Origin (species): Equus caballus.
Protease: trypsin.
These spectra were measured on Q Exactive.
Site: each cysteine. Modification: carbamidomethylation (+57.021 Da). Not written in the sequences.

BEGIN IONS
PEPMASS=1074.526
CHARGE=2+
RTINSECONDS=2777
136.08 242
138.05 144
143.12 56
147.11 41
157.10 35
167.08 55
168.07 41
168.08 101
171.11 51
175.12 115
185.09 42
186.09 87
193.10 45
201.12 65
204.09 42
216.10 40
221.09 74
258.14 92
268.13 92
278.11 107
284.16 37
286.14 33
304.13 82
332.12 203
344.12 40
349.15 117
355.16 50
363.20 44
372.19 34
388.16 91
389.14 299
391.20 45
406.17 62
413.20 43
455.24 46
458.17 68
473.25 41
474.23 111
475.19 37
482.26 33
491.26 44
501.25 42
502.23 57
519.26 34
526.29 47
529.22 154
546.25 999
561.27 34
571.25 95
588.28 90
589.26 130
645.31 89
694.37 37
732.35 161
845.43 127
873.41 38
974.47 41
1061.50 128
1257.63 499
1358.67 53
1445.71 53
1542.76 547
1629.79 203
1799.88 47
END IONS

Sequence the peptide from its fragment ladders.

The precursor m/z of 1074.526 at charge 2+ translates to a neutral mass of 2147.037 Da.

y ions: C-terminus first, starting mass water plus a proton (19.018):
y1 175.12: +156.10 = R
y(n) 546.25: +371.13 = an unresolved gap
y(n) 645.31: +99.06 = V
y(n) 732.35: +87.04 = S
y(n) 845.43: +113.08 = L/I
y(n) 974.47: +129.04 = E
y(n) 1061.50: +87.03 = S
y(n) 1257.63: +196.13 = maybe P + V; order not shown
y(n) 1358.67: +101.04 = T
y(n) 1445.71: +87.04 = S
y(n) 1542.76: +97.05 = P
y(n) 1629.79: +87.03 = S
y(n) 1799.88: +170.09 = maybe A + V, or G + L/I; order not shown
From the last y ion to the intact peptide (MH+): 348.16 = an unresolved gap

b series read N-terminus first; origin at a proton (1.007):
b2 186.09: +185.08 = maybe A + N, or G + Q; order not shown
b3 349.15: +163.06 = Y
b4 406.17: +57.02 = G
b5 519.26: +113.09 = L/I

Reading, N- to C-terminus: (185.08 Da)YGLSPST(196.13 Da)SELSV(371.13 Da)R (unresolved stretches are given as masses). L = Leu or Ile.

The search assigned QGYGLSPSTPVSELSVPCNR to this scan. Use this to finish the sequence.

185.08: QG, 185.080 by calculation
196.13: PV, 196.121 by calculation
371.13: PC(+57.02)N, 371.126 by calculation
The whole peptide comes to 2147.032 Da, against 2147.037 measured.

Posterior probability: 0.99
Fragment annotation: 136.08 -> imm Y | 143.12 -> GL-CO internal | 157.10 -> SP-CO internal | 167.08 -> SP-H2O internal | 168.08 -> b2-H2O | 171.11 -> GL internal | 175.12 -> y1 | 185.09 -> SP internal | 186.09 -> b2 | 193.10 -> GY-CO internal | 201.12 -> LS internal | 221.09 -> GY internal | 258.14 -> GLS internal | 268.13 -> PST-H2O internal | 278.11 -> GYG internal | 284.16 -> PVS internal | 286.14 -> PST internal | 332.12 -> b3-NH3 | 349.15 -> b3 | 388.16 -> b4-H2O | 389.14 -> b4-NH3 | 391.20 -> GYGL internal | 406.17 -> b4 | 413.20 -> PVSE internal | 482.26 -> PSTPV internal | 491.26 -> a5 | 501.25 -> b5-H2O | 502.23 -> b5-NH3 | 519.26 -> b5 | 526.29 -> PVSEL internal | 529.22 -> y4-NH3 | 546.25 -> y4 | 588.28 -> b6-H2O | 589.26 -> b6-NH3 | 645.31 -> y5 | 732.35 -> y6 | 845.43 -> y7 | 873.41 -> b9-H2O | 974.47 -> y8 | 1061.50 -> y9 | 1257.63 -> y11 | 1358.67 -> y12 | 1445.71 -> y13 | 1542.76 -> y14 | 1629.79 -> y15 | 1799.88 -> y17